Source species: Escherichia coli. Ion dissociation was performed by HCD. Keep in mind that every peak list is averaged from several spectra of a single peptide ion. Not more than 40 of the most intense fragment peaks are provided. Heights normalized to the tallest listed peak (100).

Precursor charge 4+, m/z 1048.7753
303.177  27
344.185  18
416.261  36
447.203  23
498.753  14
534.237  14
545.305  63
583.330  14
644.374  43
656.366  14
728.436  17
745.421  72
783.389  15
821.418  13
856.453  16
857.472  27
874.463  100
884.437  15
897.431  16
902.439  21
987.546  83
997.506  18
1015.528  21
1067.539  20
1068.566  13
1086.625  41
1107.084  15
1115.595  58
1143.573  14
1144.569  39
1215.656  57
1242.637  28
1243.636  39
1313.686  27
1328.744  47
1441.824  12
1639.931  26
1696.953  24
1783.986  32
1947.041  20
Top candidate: FVPLSALEGDNVASQSESMPWYSGPTLLEVLETVEIQR, probability 0.99
Source protein: Sulfate adenylyltransferase subunit 1 (cysN, P23845)
Protein positions: 202-239
Residues the ladder does not order: F1-L7, G9-N11, S14-M19, P20-W21, P25-T26, Q37-R38
Fragment ions: y2 at 303.177; y3 at 416.261; y4 at 545.305; y5 at 644.374; y6 at 745.421; y7 at 874.463; y8 at 987.546; y9 at 1086.625; y10 at 1215.656; y11 at 1328.744; y12 at 1441.824; y14 at 1639.931; y15 at 1696.953; y16 at 1783.986; y17 at 1947.041; y19²⁺ at 1115.595; b7 at 728.436; b8 at 857.472; b11 at 1143.573; b12 at 1242.637; b13 at 1313.686; y7-H2O at 856.453; y11-NH3²⁺ at 656.366; y19-NH3²⁺ at 1107.084; int. LET at 344.185; int. PWY at 447.203; int. PWYS at 534.237; b12 iso1 at 1243.636